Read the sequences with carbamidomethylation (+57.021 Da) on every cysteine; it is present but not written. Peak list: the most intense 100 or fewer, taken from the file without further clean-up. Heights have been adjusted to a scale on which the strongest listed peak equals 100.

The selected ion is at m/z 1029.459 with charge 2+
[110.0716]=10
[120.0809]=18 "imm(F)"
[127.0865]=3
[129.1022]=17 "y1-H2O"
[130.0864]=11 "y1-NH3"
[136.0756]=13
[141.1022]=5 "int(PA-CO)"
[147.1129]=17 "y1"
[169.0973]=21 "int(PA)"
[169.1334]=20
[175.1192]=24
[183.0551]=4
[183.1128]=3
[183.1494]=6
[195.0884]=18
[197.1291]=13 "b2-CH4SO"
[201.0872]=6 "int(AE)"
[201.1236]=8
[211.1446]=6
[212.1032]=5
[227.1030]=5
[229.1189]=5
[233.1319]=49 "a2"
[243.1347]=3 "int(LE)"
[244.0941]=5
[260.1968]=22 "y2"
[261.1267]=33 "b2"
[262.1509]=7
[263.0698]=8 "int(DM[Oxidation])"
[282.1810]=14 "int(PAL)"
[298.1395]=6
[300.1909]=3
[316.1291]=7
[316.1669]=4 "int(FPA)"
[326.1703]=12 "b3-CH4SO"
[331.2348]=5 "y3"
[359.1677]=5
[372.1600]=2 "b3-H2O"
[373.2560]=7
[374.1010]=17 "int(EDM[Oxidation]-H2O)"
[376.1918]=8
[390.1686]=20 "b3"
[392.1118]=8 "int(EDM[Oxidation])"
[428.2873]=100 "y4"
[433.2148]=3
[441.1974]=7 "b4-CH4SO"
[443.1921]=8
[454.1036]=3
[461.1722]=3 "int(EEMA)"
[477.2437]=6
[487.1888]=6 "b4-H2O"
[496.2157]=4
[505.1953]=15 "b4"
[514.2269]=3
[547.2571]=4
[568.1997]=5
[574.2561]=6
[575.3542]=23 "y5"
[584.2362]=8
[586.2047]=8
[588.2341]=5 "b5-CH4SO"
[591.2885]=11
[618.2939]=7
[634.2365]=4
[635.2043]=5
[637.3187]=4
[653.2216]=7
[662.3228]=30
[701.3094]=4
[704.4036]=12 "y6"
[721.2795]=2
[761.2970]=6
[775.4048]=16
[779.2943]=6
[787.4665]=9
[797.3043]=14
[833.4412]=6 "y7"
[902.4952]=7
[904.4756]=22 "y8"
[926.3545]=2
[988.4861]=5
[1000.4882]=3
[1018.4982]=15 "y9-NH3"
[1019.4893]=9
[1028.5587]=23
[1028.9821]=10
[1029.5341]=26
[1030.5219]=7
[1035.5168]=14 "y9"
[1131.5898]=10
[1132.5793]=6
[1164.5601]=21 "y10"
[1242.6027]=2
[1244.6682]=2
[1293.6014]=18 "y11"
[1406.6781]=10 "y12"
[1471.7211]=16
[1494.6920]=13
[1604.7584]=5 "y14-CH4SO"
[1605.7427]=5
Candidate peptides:
1) M[Oxidation]LEDM[Oxidation]LEEMAEEFPALK, 99%
Formula: C88H140N18O32S3
Intensity explained: 54%
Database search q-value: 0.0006
Precursor neutral mass: 2056.903 Da

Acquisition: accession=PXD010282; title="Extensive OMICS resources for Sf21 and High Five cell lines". Species in the dataset: Spodoptera frugiperda and Trichoplusia ni. Experimental condition: strain: Sf21; material: cells; extract: tryptic peptides, high pH reversed-phase prefractionated; method: MaxQuant Andromeda peak list, HCD FTMS. Enzyme: trypsin. These are deconvoluted peaks, so an ion of higher charge, the precursor included, can appear at its 1+ m/z.